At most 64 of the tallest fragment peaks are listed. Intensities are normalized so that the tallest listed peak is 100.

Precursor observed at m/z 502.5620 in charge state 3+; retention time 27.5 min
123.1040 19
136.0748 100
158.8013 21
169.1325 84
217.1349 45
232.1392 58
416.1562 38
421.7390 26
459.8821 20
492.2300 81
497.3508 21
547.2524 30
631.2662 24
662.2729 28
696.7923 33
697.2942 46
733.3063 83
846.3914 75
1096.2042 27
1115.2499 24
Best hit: LMDYHLADAEDGR (confidence 0.99)
Modifications: none
Elemental formula: C63H96N18O23S
Mass error: +1.7 ppm
Matched intensity: 73%
Bonds covered: 8 of 12
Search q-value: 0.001
Precursor neutral mass: 1504.664 Da
Order taken from the database: D3-Y4, A9-D11, G12-R13
Peak annotations: 136.0748 imm(Y), 217.1349 a2, 232.1392 y2, 416.1562 internal-DYH, 492.2300 y9 2+, 547.2524 y5, 631.2662 y11 2+, 662.2729 y6, 696.7923 y12 2+, 697.2942 y12 2+ 13C, 733.3063 y7, 846.3914 y8

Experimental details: Proteolysis: trypsin. Precursors were fragmented using HCD; instrument: Orbitrap Exploris 480.